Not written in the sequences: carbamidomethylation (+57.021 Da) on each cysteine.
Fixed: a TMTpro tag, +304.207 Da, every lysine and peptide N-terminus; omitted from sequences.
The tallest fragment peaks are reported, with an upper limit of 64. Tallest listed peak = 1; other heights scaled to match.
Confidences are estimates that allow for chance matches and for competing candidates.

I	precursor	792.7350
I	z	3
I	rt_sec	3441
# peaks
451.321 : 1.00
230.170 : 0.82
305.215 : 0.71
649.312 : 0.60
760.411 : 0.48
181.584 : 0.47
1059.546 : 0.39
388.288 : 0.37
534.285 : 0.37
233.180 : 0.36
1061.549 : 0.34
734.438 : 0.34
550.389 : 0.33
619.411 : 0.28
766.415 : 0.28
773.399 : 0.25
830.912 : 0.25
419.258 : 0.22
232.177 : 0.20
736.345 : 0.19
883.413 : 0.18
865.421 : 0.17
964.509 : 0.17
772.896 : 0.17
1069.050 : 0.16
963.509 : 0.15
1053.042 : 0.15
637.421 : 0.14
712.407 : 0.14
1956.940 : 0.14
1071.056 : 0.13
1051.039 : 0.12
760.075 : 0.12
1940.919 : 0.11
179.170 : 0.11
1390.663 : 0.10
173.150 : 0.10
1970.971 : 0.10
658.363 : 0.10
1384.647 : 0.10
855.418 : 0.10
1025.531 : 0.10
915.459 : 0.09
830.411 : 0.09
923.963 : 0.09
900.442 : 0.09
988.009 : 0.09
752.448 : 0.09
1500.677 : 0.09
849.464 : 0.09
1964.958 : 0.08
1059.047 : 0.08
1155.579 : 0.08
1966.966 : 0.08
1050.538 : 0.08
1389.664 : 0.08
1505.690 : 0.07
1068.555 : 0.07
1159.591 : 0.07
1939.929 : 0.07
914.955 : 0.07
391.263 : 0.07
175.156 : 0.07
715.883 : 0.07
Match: NDDSFKNDDS[Phospho]VK 99%
PTMs: phosphorylation on S10
Elemental formula: C80[13C]21H162N19[15N]6O37P
Calculated monoisotopic mass: 2375.1828 Da
Intensity explained: 44%
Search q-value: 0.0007
Protein's organism: Plasmodium falciparum
Peak assignments:
ion	m/z
intact tag	305.215
a1	391.263
b1	419.258
y1	451.321
b2	534.285
y2	550.389
y3-H3PO4	619.411
b3	649.312
b6^2	658.363
y4-H3PO4	734.438
b4	736.345
precursor-H3PO4^3	760.075
b8^2	772.896
b8^2 M+1	773.399
b9^2	830.411
y5-H3PO4	849.464
a5	855.418
b5	883.413
y6-H3PO4	963.509
y6-H3PO4 M+1	964.509
y11-H2O	1939.929
y11-NH3	1940.919

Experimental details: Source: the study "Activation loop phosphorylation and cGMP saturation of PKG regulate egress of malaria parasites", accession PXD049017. Material from Plasmodium falciparum 3D7 was analysed. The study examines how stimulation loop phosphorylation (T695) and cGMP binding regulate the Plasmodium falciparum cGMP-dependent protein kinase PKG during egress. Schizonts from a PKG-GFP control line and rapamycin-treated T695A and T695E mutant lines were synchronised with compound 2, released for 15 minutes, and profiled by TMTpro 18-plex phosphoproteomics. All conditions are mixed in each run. Recorded for this sample: strain: 3D7; material: schizonts; treatment: compound 2 for 2 h then washout for 15 min; extract: phosphopeptides (SMOAC TiO2 and Fe-NTA), high pH reversed-phase fraction; tmt mix: PKG-GFP control, pkg T695A and pkg T695E lines (rapamycin treated), 3 biological x 2 technical replicates; fraction: 4. Enzymatic digestion was performed using trypsin. For these measurements the instrument was Orbitrap Eclipse and fragmentation was done by HCD.